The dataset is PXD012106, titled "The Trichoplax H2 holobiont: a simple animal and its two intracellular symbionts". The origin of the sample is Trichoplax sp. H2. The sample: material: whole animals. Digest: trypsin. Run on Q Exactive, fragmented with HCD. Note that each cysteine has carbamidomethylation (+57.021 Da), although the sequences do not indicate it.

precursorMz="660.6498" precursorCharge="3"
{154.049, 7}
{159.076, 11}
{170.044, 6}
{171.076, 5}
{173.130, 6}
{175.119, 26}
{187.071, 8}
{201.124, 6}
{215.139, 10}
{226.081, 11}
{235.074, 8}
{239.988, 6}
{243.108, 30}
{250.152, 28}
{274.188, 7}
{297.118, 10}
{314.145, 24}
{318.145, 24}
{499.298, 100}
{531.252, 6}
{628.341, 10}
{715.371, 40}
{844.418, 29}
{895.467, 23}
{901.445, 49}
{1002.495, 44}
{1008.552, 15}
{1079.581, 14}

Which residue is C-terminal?
Arginine, written R.

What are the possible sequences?
SM(ox)KVDNSSLTGESEPQVR
Confidence in the match: 99%
Competing matches: none close

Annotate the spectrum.
y1 +R at 175.119, y2 +V at 274.188, y4 +PQ at 499.298, y4^2 at 250.152, y5 +E at 628.341, y6 +S at 715.371, y7 +E at 844.418, y8 +G at 901.445, y9 +T at 1002.495, b2 +SM(ox) at 235.074, b2-CH4SO at 171.076, b10-H2O^2 at 531.252, int TG at 159.076, int SL-CO at 173.130, int GE at 187.071, int SL at 201.124, int LT at 215.139

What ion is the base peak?
For m/z 499.298, the assignment is y4: the last 4 residues (PQVR), charge 1+.

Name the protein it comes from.
Sodium/potassium-transporting ATPase subunit alpha (TRIADDRAFT_63163, B3RIH3, Trichoplax adhaerens), residues 179 to 196.

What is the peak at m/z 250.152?
Peak at m/z 250.152, assigned y4^2: the last 4 residues (PQVR), charge 2+.